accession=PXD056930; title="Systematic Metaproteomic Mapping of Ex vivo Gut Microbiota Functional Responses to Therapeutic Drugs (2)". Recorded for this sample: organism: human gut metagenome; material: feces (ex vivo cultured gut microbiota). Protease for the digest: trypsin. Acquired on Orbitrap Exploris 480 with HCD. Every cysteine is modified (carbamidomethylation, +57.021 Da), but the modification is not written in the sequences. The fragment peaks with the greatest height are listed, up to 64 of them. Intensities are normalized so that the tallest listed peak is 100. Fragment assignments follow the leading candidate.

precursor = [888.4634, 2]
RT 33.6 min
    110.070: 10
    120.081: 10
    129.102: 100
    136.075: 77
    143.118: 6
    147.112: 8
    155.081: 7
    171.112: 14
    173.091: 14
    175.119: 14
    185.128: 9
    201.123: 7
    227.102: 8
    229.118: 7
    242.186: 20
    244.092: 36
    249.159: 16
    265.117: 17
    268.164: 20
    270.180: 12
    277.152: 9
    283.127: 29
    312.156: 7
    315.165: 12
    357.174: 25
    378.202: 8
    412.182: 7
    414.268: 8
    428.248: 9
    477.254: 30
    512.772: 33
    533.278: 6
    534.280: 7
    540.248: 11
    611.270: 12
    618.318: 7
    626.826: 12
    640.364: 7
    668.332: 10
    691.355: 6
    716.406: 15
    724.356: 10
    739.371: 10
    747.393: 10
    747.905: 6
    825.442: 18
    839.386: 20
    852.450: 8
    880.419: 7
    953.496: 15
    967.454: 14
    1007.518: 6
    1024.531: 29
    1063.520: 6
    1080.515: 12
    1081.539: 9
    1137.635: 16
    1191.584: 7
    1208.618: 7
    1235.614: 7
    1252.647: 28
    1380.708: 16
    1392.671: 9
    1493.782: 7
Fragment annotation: [(283.13, "y2"), (173.09, "b2"), (414.27, "b4"), (640.36, "b6"), (825.44, "b8"), (953.50, "b9"), (477.25, "b9++"), (1024.53, "b10"), (512.77, "b10++"), (1252.65, "b12"), (626.83, "b12++"), (1380.71, "b13"), (1493.78, "b14"), (747.39, "b14++"), (265.12, "y2-H2O"), (378.20, "y3-H2O"), (155.08, "b2-H2O"), (268.16, "b3-H2O"), (1007.52, "b10-NH3"), (1235.61, "b12-NH3"), (618.32, "b12-NH3++"), (185.13, "int AL"), (201.12, "int LD-CO"), (227.10, "int PE"), (229.12, "int LD"), (242.19, "int LK"), (244.09, "int DQ"), (249.16, "int LY-CO"), (277.15, "int LY"), (357.17, "int LDQ"), (412.18, "int PEGQ"), (136.08, "imm(Y)")]
Peptide: ATLKPEGQQALDQLYT
How sure: 99%
Mods: none | Chemical formula: C78H126N20O27 | Backbone bonds with an ion: 9 of 15 | Peptide ends: one end was not made by the enzyme | Order taken from the database: A1-T2, L3-K4, P5-E6, G7-Q8, L11-D12, Y15-T16